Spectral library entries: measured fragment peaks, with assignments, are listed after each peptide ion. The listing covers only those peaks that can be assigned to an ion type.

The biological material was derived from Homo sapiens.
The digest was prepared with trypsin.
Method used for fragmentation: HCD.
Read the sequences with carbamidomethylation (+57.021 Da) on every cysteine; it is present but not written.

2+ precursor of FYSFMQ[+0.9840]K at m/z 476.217
120.081	100	Imm-F
129.102	12	y1-H2O
130.087	6	y1-NH3
136.076	71	Imm-Y
147.113	8	y1
207.113	13	internal SF-CO
233.095	2	internal MQ[+0.9840]-CO
235.108	12	internal SF
258.145	14	y2-H2O
261.090	8	internal MQ[+0.9840]
276.155	10	y2
283.144	51	a2
311.139	5	b2
348.137	1	internal SFM-H2O
366.149	5	internal SFM
380.160	5	b3-H2O
398.173	1	b3
407.196	15	y3
495.191	2	internal SFMQ[+0.9840]
554.264	5	y4
623.288	1	y5-H2O
641.297	48	y5
786.351	4	y6-H2O
804.359	12	y6
Certainty: 99%

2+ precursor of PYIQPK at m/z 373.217
129.103	10	y1-H2O
130.087	9	y1-NH3
136.076	6	Imm-Y
147.113	14	y1
226.120	7	internal QP
226.155	6	y2-H2O
233.129	18	a2
242.150	3	internal IQ
244.166	36	y2
249.160	5	internal YI-CO
261.124	8	b2
277.155	3	internal YI
354.215	81	y3-H2O
355.195	100	y3-NH3
405.215	4	internal YIQ
485.310	10	y4
502.266	1	b4
648.373	18	y5
Certainty: 95%